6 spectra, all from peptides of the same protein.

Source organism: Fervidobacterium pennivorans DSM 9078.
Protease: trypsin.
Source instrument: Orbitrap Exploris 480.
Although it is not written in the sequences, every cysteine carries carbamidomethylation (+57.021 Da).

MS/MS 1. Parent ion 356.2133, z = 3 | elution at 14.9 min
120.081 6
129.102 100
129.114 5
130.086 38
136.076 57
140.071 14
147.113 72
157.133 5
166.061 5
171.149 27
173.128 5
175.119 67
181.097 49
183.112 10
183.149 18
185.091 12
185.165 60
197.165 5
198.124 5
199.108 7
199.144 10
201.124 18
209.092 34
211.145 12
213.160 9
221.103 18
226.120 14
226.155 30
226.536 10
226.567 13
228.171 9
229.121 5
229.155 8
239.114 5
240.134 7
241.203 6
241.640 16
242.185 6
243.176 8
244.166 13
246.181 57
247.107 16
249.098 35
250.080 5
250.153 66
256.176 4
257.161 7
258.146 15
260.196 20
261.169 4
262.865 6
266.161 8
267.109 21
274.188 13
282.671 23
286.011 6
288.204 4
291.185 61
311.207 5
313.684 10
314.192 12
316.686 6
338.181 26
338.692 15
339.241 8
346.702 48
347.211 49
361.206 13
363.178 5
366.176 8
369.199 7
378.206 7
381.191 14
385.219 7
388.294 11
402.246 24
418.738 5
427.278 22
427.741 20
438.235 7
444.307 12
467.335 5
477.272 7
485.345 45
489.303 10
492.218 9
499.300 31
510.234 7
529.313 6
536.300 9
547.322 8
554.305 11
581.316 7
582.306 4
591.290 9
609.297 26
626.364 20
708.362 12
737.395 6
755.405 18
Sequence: LVVEHKDVK
Confidence in the match: 99%
Annotation:
* 129.102 = y1-H2O
* 130.086 = y1-NH3
* 147.113 = y1
* 185.165 = a2
* 213.160 = b2
* 228.171 = y2-H2O
* 229.155 = y2-NH3
* 246.181 = y2
* 313.684 = y5(2+)
* 361.206 = y3
* 366.176 = internal VEH
* 369.199 = y6-H2O(2+)
* 378.206 = y6(2+)
* 381.191 = internal HKD
* 418.738 = y7-H2O(2+)
* 427.741 = y7(2+)
* 477.272 = y8(2+)
* 489.303 = y4
* 510.234 = internal EHKD
* 626.364 = y5
* 737.395 = y6-H2O
* 755.405 = y6

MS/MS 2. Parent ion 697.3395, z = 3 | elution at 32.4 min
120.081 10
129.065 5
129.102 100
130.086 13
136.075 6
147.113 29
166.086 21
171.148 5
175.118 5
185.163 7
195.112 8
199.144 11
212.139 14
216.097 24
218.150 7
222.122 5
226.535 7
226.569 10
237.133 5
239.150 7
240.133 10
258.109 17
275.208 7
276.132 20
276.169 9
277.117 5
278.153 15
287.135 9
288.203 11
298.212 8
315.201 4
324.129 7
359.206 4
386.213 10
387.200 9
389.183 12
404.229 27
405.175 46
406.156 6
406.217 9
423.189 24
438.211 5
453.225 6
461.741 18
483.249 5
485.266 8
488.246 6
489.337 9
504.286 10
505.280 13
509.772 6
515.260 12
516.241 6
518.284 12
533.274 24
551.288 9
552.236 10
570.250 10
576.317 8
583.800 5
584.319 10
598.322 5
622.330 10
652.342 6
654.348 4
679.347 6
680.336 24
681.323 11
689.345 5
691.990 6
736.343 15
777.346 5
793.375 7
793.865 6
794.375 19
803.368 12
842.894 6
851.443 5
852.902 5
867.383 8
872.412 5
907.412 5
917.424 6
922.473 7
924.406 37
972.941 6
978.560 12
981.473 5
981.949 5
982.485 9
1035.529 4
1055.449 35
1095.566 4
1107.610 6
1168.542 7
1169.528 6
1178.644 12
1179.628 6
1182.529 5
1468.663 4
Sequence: KQEVHGDKIMGMCAVQMK
Confidence in the match: 99%
Annotation:
* 120.081 = b2-H2O(2+)
* 129.102 = y1-H2O
* 130.086 = y1-NH3
* 147.113 = y1
* 239.150 = b2-H2O
* 240.133 = b2-NH3
* 278.153 = y2
* 389.183 = y3-NH3
* 406.217 = y3
* 438.211 = internal HGDK
* 453.225 = b8-NH3(2+)
* 461.741 = b8(2+)
* 485.266 = b4
* 488.246 = y4-NH3
* 505.280 = y4
* 509.772 = b9-NH3(2+)
* 518.284 = b9(2+)
* 576.317 = y5
* 583.800 = b10(2+)
* 622.330 = b5
* 679.347 = b6
* 736.343 = y6
* 777.346 = b7-NH3
* 793.375 = b14(2+)
* 794.375 = b7
* 803.368 = y14(2+)
* 842.894 = b15(2+)
* 852.902 = y15(2+)
* 867.383 = y7
* 917.424 = y16(2+)
* 922.473 = b8
* 924.406 = y8
* 972.941 = y17-NH3(2+)
* 981.473 = y17(2+)
* 1055.449 = y9
* 1168.542 = y10
* 1468.663 = y13

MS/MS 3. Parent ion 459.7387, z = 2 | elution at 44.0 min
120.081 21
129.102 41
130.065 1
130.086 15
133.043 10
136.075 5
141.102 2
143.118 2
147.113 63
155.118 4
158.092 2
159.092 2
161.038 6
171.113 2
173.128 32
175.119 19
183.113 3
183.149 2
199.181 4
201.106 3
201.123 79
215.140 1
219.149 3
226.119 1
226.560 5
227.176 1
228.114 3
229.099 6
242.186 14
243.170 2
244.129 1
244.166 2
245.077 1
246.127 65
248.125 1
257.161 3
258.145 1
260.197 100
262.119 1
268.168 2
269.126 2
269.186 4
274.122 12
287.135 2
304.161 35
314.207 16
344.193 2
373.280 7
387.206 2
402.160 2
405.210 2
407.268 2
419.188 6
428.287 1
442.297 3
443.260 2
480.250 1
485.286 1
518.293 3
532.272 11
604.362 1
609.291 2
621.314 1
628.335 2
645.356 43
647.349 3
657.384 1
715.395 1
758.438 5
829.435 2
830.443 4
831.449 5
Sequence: CILLDER
Confidence in the match: 99%
Annotation:
* 133.043 = a1
* 158.092 = y1-NH3
* 175.119 = y1
* 246.127 = a2
* 274.122 = b2
* 287.135 = y2-NH3
* 304.161 = y2
* 387.206 = b3
* 402.160 = y3-NH3
* 419.188 = y3
* 532.272 = y4
* 628.335 = y5-NH3
* 645.356 = y5
* 758.438 = y6

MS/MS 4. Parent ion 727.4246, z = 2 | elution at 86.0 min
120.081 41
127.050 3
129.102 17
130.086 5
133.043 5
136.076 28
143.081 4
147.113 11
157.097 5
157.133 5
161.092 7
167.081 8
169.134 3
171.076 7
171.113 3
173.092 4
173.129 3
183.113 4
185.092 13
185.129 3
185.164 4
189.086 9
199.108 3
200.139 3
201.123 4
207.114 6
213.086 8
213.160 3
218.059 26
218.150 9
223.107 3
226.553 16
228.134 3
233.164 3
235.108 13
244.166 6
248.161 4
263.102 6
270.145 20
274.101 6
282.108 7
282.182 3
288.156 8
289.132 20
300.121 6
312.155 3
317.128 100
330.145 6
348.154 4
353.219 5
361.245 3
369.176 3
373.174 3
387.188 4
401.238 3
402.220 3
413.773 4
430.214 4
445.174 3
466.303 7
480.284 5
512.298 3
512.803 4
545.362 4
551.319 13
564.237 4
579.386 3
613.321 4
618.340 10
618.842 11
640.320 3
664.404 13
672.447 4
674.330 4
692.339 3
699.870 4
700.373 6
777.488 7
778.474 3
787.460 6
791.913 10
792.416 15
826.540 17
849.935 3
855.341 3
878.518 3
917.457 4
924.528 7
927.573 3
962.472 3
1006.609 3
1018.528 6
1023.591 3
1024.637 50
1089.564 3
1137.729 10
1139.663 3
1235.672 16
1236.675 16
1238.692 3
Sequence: CGVLPTPALAIITK
Confidence in the match: 99%
Annotation:
* 129.102 = y1-H2O
* 130.086 = y1-NH3
* 133.043 = a1
* 147.113 = y1
* 218.059 = b2
* 248.161 = y2
* 270.145 = internal TPA
* 282.182 = internal PAL
* 289.132 = a3
* 317.128 = b3
* 353.219 = internal PALA
* 361.245 = y3
* 402.220 = a4
* 413.773 = y8(2+)
* 430.214 = b4
* 466.303 = internal PALAI
* 480.284 = internal PTPAL
* 545.362 = y5
* 551.319 = internal PTPALA
* 579.386 = internal PALAII
* 826.540 = y8
* 1024.637 = y10
* 1137.729 = y11

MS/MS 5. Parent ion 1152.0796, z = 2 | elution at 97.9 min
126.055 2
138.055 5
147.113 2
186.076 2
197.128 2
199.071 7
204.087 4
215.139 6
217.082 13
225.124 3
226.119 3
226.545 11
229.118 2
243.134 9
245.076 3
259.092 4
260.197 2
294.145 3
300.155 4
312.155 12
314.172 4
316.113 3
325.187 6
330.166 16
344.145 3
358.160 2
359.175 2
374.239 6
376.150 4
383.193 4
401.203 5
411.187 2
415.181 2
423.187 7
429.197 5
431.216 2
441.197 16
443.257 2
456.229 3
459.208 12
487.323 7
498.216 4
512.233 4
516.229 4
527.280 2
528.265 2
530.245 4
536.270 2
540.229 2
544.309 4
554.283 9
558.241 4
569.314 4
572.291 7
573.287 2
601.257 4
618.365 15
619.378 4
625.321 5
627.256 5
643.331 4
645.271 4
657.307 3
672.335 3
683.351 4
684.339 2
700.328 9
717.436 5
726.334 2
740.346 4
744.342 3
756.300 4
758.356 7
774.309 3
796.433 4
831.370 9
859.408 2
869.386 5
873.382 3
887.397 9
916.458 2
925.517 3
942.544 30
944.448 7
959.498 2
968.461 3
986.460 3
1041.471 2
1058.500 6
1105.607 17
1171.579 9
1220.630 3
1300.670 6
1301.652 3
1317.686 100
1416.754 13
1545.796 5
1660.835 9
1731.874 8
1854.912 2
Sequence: ELSELADEVPDYPQVMLNIK
Confidence in the match: 99%
Annotation:
* 147.113 = y1
* 197.128 = internal VP
* 199.071 = internal SE-H2O
* 215.139 = a2
* 217.082 = internal SE
* 225.124 = b2-H2O
* 226.119 = internal PQ
* 229.118 = internal EV
* 243.134 = b2
* 245.076 = internal DE
* 260.197 = y2
* 300.155 = internal LAD
* 312.155 = b3-H2O
* 314.172 = internal ELA
* 316.113 = internal ADE
* 325.187 = internal PQV
* 330.166 = b3
* 344.145 = internal DEV
* 359.175 = internal QVM
* 374.239 = y3
* 376.150 = internal PDY
* 401.203 = internal SELA
* 415.181 = internal ADEV
* 429.197 = internal ELAD
* 431.216 = a4
* 441.197 = b4-H2O
* 456.229 = internal PQVM
* 459.208 = b4
* 487.323 = y4
* 554.283 = b5-H2O
* 569.314 = internal PQVML
* 572.291 = b5
* 601.257 = internal PDYPQ
* 618.365 = y5
* 625.321 = b6-H2O
* 643.331 = b6
* 683.351 = internal PQVMLN
* 700.328 = internal PDYPQV
* 717.436 = y6
* 740.346 = b7-H2O
* 758.356 = b7
* 859.408 = a8
* 869.386 = b8-H2O
* 887.397 = b8
* 925.517 = y8-NH3
* 942.544 = y8
* 968.461 = b9-H2O
* 986.460 = b9
* 1105.607 = y9
* 1220.630 = y10
* 1300.670 = y11-NH3
* 1317.686 = y11
* 1416.754 = y12
* 1545.796 = y13
* 1660.835 = y14
* 1731.874 = y15

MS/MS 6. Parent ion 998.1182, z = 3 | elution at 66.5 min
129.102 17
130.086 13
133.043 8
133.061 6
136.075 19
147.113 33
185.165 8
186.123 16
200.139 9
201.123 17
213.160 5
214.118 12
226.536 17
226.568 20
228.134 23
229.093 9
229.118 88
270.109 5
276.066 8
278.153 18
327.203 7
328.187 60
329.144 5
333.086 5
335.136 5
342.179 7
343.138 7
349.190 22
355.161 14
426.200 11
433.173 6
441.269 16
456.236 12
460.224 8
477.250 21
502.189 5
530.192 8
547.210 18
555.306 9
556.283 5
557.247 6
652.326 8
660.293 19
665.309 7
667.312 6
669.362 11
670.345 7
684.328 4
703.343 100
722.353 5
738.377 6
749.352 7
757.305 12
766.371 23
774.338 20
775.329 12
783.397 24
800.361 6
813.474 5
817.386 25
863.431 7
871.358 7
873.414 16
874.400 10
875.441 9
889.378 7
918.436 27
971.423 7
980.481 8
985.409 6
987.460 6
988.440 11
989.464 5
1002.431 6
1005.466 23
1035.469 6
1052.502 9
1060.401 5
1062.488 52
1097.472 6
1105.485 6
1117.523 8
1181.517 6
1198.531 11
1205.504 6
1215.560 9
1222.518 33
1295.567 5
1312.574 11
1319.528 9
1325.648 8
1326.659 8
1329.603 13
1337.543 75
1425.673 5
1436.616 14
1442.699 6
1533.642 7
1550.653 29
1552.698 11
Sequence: VEVINNNPDGYNINVDCGSTNPEQAMK
Confidence in the match: 99%
Annotation:
* 129.102 = y1-H2O
* 130.086 = y1-NH3
* 133.043 = imm(C(cam))
* 136.075 = imm(Y)
* 147.113 = y1
* 185.165 = internal VI-CO
* 186.123 = internal NV-CO
* 200.139 = internal IN-CO
* 201.123 = a2
* 213.160 = internal VI
* 214.118 = internal NV
* 228.134 = internal IN
* 229.093 = internal NN
* 229.118 = b2
* 270.109 = internal PDG
* 276.066 = internal DC
* 278.153 = y2
* 327.203 = internal VIN
* 328.187 = b3
* 329.144 = internal NVD
* 333.086 = internal DCG
* 335.136 = internal GYN
* 342.179 = internal INN
* 343.138 = internal NNN
* 349.190 = y3
* 355.161 = internal PEQ
* 426.200 = internal PEQA
* 433.173 = internal PDGY
* 441.269 = b4
* 460.224 = y4-NH3
* 477.250 = y4
* 555.306 = b5
* 652.326 = b6-NH3
* 669.362 = b6
* 703.343 = y6
* 766.371 = b7-NH3
* 783.397 = b7
* 800.361 = y7-NH3
* 817.386 = y7
* 863.431 = b8-NH3
* 918.436 = y8
* 987.460 = y9-H2O
* 988.440 = y9-NH3
* 1005.466 = y9
* 1035.469 = b10-NH3
* 1052.502 = b10
* 1062.488 = y10
* 1105.485 = y20(2+)
* 1198.531 = b11-NH3
* 1205.504 = y11-NH3
* 1215.560 = b11
* 1222.518 = y11
* 1312.574 = b12-NH3
* 1319.528 = y12-H2O
* 1329.603 = b12
* 1337.543 = y12
* 1425.673 = b13-NH3
* 1436.616 = y13
* 1442.699 = b13
* 1533.642 = y14-NH3
* 1550.653 = y14

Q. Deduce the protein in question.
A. Phosphoglucosamine mutase (glmM, H9UDB5).

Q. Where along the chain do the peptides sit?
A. CGVLPTPALAIITK (68-81), VEVINNNPDGYNINVDCGSTNPEQAMK (189-215), CILLDER (233-239), KQEVHGDKIMGMCAVQMK (240-257), ELSELADEVPDYPQVMLNIK (345-364), LVVEHKDVK (369-377).

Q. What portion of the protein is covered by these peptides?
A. 95 of 434 residues; coverage 22%.